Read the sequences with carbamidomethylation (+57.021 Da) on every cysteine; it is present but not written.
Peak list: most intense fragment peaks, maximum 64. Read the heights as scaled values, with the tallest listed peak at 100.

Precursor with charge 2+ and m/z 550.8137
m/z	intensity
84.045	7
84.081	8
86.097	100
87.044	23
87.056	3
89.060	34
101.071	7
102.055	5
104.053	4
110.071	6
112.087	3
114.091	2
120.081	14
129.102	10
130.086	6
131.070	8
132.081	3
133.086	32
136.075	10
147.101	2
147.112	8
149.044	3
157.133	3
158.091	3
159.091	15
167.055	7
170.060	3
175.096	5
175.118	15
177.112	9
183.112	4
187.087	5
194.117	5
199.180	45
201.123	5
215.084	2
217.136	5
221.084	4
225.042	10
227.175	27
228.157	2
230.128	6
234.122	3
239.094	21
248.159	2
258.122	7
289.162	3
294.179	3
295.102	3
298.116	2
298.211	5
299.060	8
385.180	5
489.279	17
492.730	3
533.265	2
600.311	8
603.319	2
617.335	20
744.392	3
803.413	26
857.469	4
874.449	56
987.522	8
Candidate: LLAWQSLNR - 0.99
Chemical formula: C50H81N15O13; Mass error: -0.9 ppm; Bonds covered: 6 of 8; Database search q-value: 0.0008; Cleavage: one end was not made by the enzyme; Order not shown by the fragments: S6-L7
Peak identities:
Q-NH3 immonium: 84.045
L/I immonium: 86.097
N immonium: 87.056
Q immonium: 101.071
R-NH3 immonium: 112.087
y1-NH3+: 158.091
W immonium: 159.091
y1+: 175.118
internal-SL-H2O: 183.112
a2+: 199.180
internal-SL: 201.123
b2+: 227.175
internal-AW-CO: 230.128
internal-AW: 258.122
y2+: 289.162
b3+: 298.211
y4+: 489.279
y5-NH3+: 600.311
y5+: 617.335
y6+: 803.413
y7+: 874.449

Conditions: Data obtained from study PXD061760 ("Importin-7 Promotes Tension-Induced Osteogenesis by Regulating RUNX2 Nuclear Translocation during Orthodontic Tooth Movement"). The sample was prepared from Rattus norvegicus. Experimental condition: material: bone marrow mesenchymal stem cells (lysate); pull-down: IgG control; extract: immunoprecipitate. The protein sample was treated with trypsin for digestion. Data were collected on Q Exactive. The software merged each recognised isotope cluster into one peak at charge 1.